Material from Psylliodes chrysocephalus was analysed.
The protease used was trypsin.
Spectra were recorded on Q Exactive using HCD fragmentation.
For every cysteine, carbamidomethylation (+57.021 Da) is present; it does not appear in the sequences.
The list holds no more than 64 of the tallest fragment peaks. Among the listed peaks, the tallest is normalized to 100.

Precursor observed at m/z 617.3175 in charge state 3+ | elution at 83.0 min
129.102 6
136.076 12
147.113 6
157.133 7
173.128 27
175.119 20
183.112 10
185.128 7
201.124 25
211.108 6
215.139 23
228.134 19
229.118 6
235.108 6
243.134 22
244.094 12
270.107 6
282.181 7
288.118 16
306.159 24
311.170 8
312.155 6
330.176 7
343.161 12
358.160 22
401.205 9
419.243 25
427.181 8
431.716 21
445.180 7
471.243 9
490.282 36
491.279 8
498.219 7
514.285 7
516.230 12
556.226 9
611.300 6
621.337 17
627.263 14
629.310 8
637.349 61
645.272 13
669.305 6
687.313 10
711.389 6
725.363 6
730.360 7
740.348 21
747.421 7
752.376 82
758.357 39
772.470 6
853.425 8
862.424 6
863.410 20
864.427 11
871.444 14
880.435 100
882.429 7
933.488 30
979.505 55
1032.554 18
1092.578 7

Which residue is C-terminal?
Arginine, written R.

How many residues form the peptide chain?
Peptide length = 16 residues.

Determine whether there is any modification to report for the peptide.
No, none.

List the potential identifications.
  LEDLSEAIVQDFAIMR	very strong

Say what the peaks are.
[(157.133, "internal AI-CO"), (173.128, "internal LS-CO"), (175.119, "y1+"), (183.112, "internal LS-H2O"), (185.128, "internal AI"), (201.124, "internal LS"), (215.139, "a2+"), (228.134, "internal VQ"), (229.118, "internal DL"), (243.134, "b2+"), (244.094, "internal QD"), (270.107, "internal SEA-H2O"), (288.118, "internal SEA"), (306.159, "y2+"), (343.161, "internal VQD"), (358.160, "b3+"), (401.205, "internal LSEA"), (419.243, "y3+"), (431.716, "y7-H2O++"), (471.243, "b4+"), (490.282, "y4+"), (637.349, "y5+"), (669.305, "b6-H2O+"), (687.313, "b6+"), (730.360, "a7+"), (740.348, "b7-H2O+"), (752.376, "y6+"), (758.357, "b7+"), (853.425, "b8-H2O+"), (862.424, "y7-H2O+"), (863.410, "y7-NH3+"), (871.444, "b8+"), (880.435, "y7+"), (979.505, "y8+"), (1092.578, "y9+")]

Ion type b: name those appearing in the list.
b2, b3, b4, b6, b7 and b8.

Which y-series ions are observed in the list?
y1, y2, y3, y4, y5, y6, y7, y8 and y9.

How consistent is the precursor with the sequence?
Expected m/z 617.3170; deviation +0.8 ppm.